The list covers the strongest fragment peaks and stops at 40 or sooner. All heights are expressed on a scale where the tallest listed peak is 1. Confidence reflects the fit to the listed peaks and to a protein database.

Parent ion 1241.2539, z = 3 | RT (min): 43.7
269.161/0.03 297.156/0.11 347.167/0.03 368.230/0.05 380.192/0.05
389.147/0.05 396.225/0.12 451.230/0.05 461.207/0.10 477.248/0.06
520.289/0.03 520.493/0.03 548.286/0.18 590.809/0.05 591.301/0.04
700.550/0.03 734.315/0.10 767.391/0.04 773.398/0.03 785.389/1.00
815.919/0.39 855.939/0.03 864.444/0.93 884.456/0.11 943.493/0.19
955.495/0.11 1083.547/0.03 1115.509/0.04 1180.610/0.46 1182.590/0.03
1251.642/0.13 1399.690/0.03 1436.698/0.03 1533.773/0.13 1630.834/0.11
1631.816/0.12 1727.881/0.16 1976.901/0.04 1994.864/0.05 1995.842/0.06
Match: SWDYTVQSGGPSGSAGATGDLPPPGQAPGAAVPAGVNN(deam)GR (85%)
PTMs: deamidation on N38; Elemental formula: C159H241N47O57; Calculated mass: 3720.7404 Da; Bonds covered: 12 of 39; From protein: RNA recognition motif-containing protein (TGGT1_290660, A0A125YNP2); Stretches of unproven order: S1-D3, Y4-L21, P24-Q26, G29-A30, P33-V36, N38-R40
Explained peaks:
| m/z | ion |
|---|---|
| 297.16 | internal-QAP |
| 347.17 | y3 |
| 380.19 | internal-PPGQ |
| 389.15 | b3 |
| 396.23 | internal-PGAAV |
| 451.23 | internal-PPGQA |
| 461.21 | y4 |
| 477.25 | internal-PPPGQ |
| 548.29 | internal-PPPGQA |
| 590.81 | y13²⁺ |
| 734.32 | b6-H2O |
| 767.39 | y17²⁺ |
| 785.39 | y8 |
| 815.92 | y18²⁺ |
| 855.94 | y19-NH3²⁺ |
| 864.44 | y19²⁺ |
| 884.46 | y9 |
| 955.50 | y10 |
| 1083.55 | y12 |
| 1180.61 | y13 |
| 1251.64 | y14 |
| 1533.77 | y17 |
| 1630.83 | y18 |
| 1727.88 | y19 |
| 1994.86 | b21 |

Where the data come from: Organism: Toxoplasma gondii GT1. Protease: trypsin. Analysis was carried out on Q Exactive Plus.